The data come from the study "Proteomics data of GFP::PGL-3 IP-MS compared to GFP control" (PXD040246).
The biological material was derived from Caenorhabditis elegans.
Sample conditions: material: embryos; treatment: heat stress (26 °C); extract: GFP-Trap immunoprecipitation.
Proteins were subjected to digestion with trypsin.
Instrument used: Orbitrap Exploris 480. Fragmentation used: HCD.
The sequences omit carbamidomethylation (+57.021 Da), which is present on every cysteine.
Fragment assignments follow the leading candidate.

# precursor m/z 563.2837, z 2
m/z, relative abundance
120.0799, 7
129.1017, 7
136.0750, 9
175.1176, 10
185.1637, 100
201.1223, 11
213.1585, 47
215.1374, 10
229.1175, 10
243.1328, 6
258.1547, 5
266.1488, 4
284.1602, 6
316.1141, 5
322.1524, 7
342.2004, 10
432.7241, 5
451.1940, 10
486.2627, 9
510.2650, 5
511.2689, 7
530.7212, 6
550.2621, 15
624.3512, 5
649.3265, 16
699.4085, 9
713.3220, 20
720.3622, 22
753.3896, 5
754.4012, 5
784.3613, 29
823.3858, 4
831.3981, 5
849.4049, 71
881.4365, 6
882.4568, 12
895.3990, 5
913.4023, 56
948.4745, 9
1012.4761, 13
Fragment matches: 175.1176 -> y1, 322.1524 -> y2, 451.1940 -> y3, 550.2621 -> y4, 713.3220 -> y5, 784.3613 -> y6, 913.4023 -> y7, 1012.4761 -> y8, 213.1585 -> b2, 342.2004 -> b3, 258.1547 -> y2-64, 486.2627 -> y4-64, 649.3265 -> y5-64, 720.3622 -> y6-64, 849.4049 -> y7-64, 895.3990 -> y7-18, 948.4745 -> y8-64, 185.1637 -> a2, 201.1223 -> internal VE-28, 229.1175 -> internal VE, 136.0750 -> Imm-Y
Proposed peptide: IVEAYVEM[Oxidation]R (confidence 99%)
PTMs: oxidation on M8 | Error: -0.7 ppm | Bonds covered: 8 of 8 | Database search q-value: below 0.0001 | Source protein: DNA replication licensing factor MCM7 (mcm-7, O16297) | Precursor neutral mass: 1124.553 Da